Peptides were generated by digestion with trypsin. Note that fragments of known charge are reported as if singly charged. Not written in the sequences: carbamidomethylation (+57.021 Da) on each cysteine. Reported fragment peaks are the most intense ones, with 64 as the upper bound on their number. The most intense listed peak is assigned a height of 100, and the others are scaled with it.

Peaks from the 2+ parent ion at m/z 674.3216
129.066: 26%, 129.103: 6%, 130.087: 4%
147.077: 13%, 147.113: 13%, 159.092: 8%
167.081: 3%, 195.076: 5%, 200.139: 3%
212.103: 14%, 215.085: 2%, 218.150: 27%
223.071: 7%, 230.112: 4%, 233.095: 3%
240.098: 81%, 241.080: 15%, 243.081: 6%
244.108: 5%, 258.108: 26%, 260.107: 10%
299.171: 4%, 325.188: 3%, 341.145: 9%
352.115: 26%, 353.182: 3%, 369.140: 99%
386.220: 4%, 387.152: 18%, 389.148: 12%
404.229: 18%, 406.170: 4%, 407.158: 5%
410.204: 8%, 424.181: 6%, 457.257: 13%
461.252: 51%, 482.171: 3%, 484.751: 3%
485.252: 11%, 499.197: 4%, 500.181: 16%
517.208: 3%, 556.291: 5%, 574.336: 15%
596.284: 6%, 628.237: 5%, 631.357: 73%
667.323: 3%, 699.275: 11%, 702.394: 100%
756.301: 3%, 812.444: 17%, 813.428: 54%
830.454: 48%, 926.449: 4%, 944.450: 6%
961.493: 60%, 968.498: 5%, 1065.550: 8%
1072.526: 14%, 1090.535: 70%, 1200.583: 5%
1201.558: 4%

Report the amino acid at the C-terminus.
Lysine, written K.

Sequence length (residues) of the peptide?
A total of 12 residues.

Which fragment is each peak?
y1+ at 147.11, y2+ at 218.15, y3+ at 404.23, y4+ at 461.25, y5+ at 574.34, y6+ at 631.36, y7+ at 702.39, y8+ at 830.45, y9+ at 961.49, y10+ at 1090.54, b2+ at 258.11, b3+ at 387.15, y1-H2O+ at 129.10, y1-NH3+ at 130.09, y2-H2O+ at 200.14, y3-H2O+ at 386.22, y8-NH3+ at 813.43, y10-H2O+ at 1072.53, y11-H2O+ at 1200.58, y11-NH3+ at 1201.56, b2-H2O+ at 240.10, b2-NH3+ at 241.08, b3-H2O+ at 369.14, b4-H2O+ at 500.18, b5-H2O+ at 628.24, b6-H2O+ at 699.28, b7-H2O+ at 756.30, a2+ at 230.11, internal AG at 129.07, internal GW at 244.11, internal MQ at 260.11, internal AGLG at 299.17, internal QEM at 389.15, internal QEMQ at 517.21, W immonium at 159.09

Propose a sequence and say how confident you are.
EQEMQAGLGWAK, very strong